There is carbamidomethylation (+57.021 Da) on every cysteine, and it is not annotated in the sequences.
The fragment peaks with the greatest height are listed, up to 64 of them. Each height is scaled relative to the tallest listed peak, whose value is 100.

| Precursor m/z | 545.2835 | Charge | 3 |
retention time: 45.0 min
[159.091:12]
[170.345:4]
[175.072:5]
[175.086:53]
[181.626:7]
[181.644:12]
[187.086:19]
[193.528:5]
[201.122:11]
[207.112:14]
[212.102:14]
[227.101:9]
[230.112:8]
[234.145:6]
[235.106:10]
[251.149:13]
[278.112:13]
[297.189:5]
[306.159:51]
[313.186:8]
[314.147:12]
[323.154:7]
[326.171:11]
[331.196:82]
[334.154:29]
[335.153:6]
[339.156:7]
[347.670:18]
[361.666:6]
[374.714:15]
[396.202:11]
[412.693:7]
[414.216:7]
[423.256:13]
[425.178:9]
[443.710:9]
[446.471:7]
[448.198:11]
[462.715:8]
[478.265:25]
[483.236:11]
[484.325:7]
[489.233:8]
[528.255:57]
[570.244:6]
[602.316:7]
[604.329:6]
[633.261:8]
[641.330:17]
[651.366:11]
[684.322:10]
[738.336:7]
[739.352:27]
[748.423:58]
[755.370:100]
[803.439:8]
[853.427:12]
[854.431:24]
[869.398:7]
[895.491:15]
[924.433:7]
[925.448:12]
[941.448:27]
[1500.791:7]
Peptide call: HLYNPNFPEVYLK
Chance of being right: 0.99
Modifications: none; Theoretical neutral mass: 1632.8300 Da; Intensity explained: 27%; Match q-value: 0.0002; From protein: Vacuolar aminopeptidase 1 (APE1, P14904); Peptide ends: one end was not made by the enzyme; Order not fixed by the main ion series: H1-L2, P5-N6, E9-V10, Y11-K13
Assignments: 748.423: y6; 528.255: b4; 739.352: b6; 374.714: y6++; 895.491: y7; 251.149: b2; 423.256: y3; 483.236: b8-H2O++; 651.366: y5; 326.171: int(PEV); 396.202: b3-H2O; 443.710: b7++; 489.233: int(PEVY); 602.316: int(PEVYL); 869.398: b7-NH3; 414.216: b3; 361.666: b6-NH3++

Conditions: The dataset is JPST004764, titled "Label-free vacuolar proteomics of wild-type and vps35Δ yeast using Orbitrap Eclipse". The specimen is from Saccharomyces cerevisiae. The proteins were cleaved with trypsin. Recorded with HCD fragmentation (instrument: Orbitrap Eclipse).